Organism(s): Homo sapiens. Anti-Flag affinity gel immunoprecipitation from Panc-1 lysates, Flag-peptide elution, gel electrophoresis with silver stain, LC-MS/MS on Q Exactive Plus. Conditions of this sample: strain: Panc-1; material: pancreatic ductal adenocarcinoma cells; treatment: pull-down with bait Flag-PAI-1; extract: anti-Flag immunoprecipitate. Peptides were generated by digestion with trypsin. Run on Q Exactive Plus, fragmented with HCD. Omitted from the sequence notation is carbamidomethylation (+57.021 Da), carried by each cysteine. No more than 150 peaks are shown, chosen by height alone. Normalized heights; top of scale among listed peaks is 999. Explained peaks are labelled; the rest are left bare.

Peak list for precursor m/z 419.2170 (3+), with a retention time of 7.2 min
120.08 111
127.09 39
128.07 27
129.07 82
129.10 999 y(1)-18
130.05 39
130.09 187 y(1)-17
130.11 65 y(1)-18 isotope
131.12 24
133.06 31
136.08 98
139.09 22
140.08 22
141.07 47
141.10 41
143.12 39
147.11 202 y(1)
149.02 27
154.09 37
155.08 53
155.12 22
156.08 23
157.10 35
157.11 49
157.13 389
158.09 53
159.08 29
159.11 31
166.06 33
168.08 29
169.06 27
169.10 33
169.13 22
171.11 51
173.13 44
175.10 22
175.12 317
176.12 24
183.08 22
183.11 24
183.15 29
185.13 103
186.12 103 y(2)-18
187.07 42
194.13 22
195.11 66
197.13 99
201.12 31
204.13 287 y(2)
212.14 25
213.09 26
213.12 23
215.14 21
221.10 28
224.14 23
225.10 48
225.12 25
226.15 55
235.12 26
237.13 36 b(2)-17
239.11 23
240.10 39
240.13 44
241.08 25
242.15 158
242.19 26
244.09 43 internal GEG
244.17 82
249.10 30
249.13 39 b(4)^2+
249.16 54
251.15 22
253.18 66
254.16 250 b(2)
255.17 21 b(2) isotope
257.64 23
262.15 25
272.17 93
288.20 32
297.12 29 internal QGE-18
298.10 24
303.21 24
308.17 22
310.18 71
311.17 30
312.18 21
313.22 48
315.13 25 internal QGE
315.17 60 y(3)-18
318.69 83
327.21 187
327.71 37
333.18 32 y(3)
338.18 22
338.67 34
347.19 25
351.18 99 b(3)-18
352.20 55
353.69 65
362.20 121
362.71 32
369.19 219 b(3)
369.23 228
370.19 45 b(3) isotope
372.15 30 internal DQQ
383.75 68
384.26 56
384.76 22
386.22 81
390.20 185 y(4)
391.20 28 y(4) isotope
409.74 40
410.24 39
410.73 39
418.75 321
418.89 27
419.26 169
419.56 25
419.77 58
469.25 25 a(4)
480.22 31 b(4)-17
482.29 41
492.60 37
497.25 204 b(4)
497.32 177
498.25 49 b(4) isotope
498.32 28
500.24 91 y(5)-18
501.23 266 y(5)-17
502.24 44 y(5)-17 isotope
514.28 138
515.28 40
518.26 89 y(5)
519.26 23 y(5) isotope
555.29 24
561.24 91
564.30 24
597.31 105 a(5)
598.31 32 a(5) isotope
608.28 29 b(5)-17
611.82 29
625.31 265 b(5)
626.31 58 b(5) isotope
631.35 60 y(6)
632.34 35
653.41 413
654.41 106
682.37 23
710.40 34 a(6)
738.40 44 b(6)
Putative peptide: RPDQQLQGEGK
ID confidence: near certain, 99%
Mods: none
Monoisotopic mass: 1254.6317 Da
Backbone bonds with an ion: 9 of 10
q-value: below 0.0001
Protein: SERPINE1 mRNA-binding protein 1 (SERBP1, Q8NC51)
Residues: 112-122
Organism: Homo sapiens
Measured neutral mass: 1254.629 Da
Residues whose order the peaks leave open: R1-P2
Likely also present: AIGVKPPR [z=2] - 175.12: y(1) | 185.13: b(2) | 242.15: b(3) | 272.17: y(2) | 369.23: y(3) | 497.32: y(4) | 653.41: y(6)